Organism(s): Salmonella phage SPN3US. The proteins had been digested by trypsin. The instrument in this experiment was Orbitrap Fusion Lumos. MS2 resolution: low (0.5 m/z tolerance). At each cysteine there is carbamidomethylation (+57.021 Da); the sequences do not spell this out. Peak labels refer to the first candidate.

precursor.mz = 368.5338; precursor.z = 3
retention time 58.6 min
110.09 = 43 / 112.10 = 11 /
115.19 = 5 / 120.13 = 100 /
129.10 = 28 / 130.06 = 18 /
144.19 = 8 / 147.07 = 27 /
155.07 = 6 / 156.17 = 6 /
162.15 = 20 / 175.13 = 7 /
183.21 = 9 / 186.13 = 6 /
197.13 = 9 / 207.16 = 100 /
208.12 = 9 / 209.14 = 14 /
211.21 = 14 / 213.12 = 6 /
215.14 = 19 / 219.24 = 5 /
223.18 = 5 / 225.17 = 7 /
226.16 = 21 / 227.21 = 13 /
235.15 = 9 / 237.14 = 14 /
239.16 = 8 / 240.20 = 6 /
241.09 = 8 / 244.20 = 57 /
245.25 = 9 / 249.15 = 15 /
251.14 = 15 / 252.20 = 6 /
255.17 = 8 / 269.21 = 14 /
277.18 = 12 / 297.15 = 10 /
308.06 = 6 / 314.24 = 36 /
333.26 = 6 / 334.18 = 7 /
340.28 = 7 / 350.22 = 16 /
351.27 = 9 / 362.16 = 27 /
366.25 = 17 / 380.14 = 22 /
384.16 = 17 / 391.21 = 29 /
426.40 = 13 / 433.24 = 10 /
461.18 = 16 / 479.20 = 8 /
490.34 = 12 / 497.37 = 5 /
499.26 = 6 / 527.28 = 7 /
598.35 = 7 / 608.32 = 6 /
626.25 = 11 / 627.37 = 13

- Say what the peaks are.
  y(1) +K at 147.07 | y(2) +P at 244.20 | y(3) +F at 391.21 | y(4) +V at 490.34 | y(5) +H at 627.37 | y(5)^2 at 314.24 | b(2) +SF at 235.15 | b(4)^2 +EL at 239.16 | b(8)^2 at 479.20 | y(1)-18 at 129.10 | y(2)-18 at 226.16 | a(2) at 207.16 | imm. H at 110.09 | imm. F at 120.13

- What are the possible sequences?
  - SFELHVFPK	99%

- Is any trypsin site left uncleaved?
  There are none.

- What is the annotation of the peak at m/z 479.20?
  Assignment for m/z 479.20: b(8)^2, i.e. the first 8 residues (SFELHVFP), charge 2+.

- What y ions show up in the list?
  y1, y2, y3, y4 and y5.